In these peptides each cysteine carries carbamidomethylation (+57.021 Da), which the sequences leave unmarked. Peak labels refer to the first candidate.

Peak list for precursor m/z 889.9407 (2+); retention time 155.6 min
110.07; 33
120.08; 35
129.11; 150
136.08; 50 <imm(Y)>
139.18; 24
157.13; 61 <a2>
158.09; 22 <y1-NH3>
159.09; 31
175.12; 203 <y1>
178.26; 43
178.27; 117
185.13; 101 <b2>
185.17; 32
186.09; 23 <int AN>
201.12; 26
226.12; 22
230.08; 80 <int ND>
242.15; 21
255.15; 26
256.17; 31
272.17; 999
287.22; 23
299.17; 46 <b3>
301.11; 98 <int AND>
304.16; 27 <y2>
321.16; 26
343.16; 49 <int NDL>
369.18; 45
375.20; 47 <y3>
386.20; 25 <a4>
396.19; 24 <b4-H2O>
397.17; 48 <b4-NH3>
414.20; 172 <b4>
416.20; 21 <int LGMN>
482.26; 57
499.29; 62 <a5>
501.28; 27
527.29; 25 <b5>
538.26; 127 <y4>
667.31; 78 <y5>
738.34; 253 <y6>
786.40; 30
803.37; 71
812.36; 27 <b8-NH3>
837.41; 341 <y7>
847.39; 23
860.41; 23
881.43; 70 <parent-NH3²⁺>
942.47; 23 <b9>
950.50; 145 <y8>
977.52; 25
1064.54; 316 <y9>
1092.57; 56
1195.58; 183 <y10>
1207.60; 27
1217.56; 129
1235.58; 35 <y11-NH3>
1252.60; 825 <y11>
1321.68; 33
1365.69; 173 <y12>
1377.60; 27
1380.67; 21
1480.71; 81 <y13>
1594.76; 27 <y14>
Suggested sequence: LANDLGMNIVAEYAER
Confidence: 99%
Mods: none | Calculated monoisotopic mass: 1777.8669 Da | Mass error: -0.0 ppm | Matched intensity: 64% | Bond coverage: 14 of 15 | Source protein: Penicillin-binding protein 1A (mrcA, Q2K9P0) | Protein positions: 545-560 | Taxon: Rhizobium etli | Measured neutral mass: 1777.867 Da | Order taken from the database: L1-A2

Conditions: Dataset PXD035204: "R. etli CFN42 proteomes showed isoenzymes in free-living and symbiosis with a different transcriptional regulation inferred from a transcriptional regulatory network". Sample species: Rhizobium etli CFN 42. Recorded for this sample: strain: CFN42; material: free-living cells; setting: free-living culture; time: 6 h growth; medium: minimal medium with ammonium chloride and succinate. Digestion was done with trypsin. Spectra were recorded on LTQ using HCD fragmentation.